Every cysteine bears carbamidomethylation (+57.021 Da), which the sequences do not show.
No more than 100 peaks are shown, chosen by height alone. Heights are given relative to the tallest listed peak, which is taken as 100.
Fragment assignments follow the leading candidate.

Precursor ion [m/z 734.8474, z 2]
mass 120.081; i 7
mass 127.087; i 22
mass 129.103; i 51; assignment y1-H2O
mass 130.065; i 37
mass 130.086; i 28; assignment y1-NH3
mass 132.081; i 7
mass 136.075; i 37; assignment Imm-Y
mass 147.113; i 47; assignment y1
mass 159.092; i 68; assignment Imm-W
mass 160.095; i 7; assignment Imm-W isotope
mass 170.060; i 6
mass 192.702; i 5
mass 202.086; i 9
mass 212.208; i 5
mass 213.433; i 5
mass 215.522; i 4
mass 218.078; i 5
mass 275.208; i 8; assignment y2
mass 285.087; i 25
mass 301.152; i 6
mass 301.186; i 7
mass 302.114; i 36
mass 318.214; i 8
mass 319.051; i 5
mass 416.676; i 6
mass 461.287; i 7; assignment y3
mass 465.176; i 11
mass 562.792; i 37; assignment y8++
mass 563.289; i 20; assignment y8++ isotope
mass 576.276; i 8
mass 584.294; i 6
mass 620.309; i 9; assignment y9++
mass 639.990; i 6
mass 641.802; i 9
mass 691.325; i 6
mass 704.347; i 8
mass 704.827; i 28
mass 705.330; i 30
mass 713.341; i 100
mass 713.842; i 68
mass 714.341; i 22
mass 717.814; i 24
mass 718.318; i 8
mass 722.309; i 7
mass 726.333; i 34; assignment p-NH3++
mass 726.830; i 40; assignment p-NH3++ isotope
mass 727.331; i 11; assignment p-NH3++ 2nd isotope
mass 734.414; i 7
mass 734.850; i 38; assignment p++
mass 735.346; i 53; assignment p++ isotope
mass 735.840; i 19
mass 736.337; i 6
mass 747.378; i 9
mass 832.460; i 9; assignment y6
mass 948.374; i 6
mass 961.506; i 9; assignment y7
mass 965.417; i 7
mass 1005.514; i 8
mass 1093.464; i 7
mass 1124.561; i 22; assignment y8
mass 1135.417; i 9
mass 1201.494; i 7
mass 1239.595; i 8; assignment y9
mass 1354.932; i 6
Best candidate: [Carbamyl]-WDYEKNEWKK
Confidence: almost certain
Alternative assignments: nothing close
Molecular formula: C68H93N17O20
Matched intensity: 46%
Bond coverage: 7 of 9
Protein match: Cytochrome c oxidase subunit 4 isoform 1, mitochondrial (COX4I1, P13073)
Position in protein: 160-169
Protein's organism: Homo sapiens
Measured neutral mass: 1467.680 Da

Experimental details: The sample analysed here came from Homo sapiens. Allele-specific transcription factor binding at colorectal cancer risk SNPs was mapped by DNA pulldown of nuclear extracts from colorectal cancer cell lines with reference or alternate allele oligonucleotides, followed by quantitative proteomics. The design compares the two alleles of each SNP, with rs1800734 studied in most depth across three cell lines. Sample details: strain: LoVo. The protein sample was treated with trypsin for digestion. Fragmented using HCD.